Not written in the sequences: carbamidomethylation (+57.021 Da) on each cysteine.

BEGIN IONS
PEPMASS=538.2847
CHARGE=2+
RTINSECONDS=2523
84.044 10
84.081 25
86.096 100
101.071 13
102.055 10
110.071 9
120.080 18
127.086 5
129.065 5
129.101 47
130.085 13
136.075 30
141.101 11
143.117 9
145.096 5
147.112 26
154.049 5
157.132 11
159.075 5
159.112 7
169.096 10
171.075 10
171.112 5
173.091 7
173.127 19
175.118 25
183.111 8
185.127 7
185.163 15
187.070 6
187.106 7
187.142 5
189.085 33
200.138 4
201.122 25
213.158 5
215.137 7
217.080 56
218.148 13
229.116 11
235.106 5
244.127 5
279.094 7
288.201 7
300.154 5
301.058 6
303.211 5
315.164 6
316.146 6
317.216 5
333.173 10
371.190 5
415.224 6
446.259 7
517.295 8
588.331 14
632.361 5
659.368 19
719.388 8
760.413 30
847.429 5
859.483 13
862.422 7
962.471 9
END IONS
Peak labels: imm. E-H2O (84.044), imm. K-NH3 (84.081), imm. L/I (86.096), imm. E (102.055), y1-H2O (129.101), y1-NH3 (130.085), TA-CO internal (145.096), y1 (147.112), AL-CO internal (157.132), DA-CO internal (159.075), TA internal (173.091), AL internal (185.127), DA internal (187.070), a2 (189.085), y2-H2O (200.138), y2-NH3 (201.122), b2 (217.080), y2 (218.148), EV internal (229.116), TAA internal (244.127), ALD internal (300.154), y3-H2O (315.164), b3 (316.146), y3 (333.173), AALD internal (371.190), y4 (446.259), y5 (517.295), y6 (588.331), y7 (659.368), y8 (760.413), y9 (859.483)
Best hit: SEVTAAALDAK
Certainty: 0.99
Competing matches: n/a
Calculated monoisotopic mass: 1074.5557 Da
Error: -0.8 ppm
Explained intensity: 64%
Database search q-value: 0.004
Neutral mass: 1074.555 Da
Order not fixed by the main ion series: S1-E2

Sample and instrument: Cleaved with trypsin. Acquisition: HCD on Q Exactive Plus.